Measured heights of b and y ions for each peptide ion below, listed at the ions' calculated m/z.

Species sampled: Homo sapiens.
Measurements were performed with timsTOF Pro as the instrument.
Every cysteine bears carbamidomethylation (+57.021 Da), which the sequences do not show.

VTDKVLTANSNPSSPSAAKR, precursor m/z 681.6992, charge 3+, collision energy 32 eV
(608.3074,100) = y12^2
(358.7061,93) = y7^2
(629.3729,69) = y6
(507.7700,61) = y10^2
(694.3499,60) = y14^2
(543.3137,58) = b5
(450.7485,57) = y9^2
(664.3463,56) = b13^2
(551.2860,55) = y11^2
(471.7664,54) = b9^2
(921.9871,54) = y18^2
(656.3978,53) = b6
(1143.6005,53) = b11
(515.2824,49) = b10^2
(444.2453,46) = b4
(835.4232,46) = b17^2
(757.4454,38) = b7
(620.8303,34) = b12^2
(800.4261,34) = y16^2
(445.2881,30) = y4
(942.5255,29) = b9
(900.4897,27) = y9
(803.4370,24) = y8
(716.4050,21) = y7

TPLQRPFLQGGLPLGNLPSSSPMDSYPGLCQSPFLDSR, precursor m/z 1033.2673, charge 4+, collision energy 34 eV
(688.8350,100) = y12^2
(367.6952,66) = y6^2
(555.2559,56) = y9^2
(1252.6520,52) = b24^2
(985.4427,51) = y17^2
(411.2112,49) = y7^2
(475.2405,49) = y8^2
(596.3515,46) = b5
(611.7979,46) = y10^2
(1081.6152,46) = b9
(1511.2788,45) = b29^2
(598.3328,42) = b11^2
(1037.5758,42) = b20^2
(1377.6996,41) = b26^2
(902.0174,40) = b17^2
(262.1510,38) = y2
(770.3666,37) = y13^2
(734.3832,36) = y6
(1164.5172,35) = y21^2
(845.4754,32) = b16^2
(949.4738,32) = y8
(541.3113,27) = b9^2
(994.0598,25) = b19^2
(490.2620,25) = y4
(1296.1680,24) = b25^2
(377.1779,23) = y3
(637.3304,23) = y5
(821.4152,23) = y7
(1081.0918,21) = b21^2
(1376.6627,18) = y12
(1195.6582,17) = b11
(1109.5044,13) = y9
(654.8748,10) = b12^2

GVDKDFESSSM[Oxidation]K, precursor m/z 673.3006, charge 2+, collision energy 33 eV
(515.2460,100) = b5
(684.2869,98) = y6
(381.1802,61) = y3
(555.2443,56) = y5
(831.3553,26) = y7
(1199.4885,26) = b11
(468.2122,24) = y4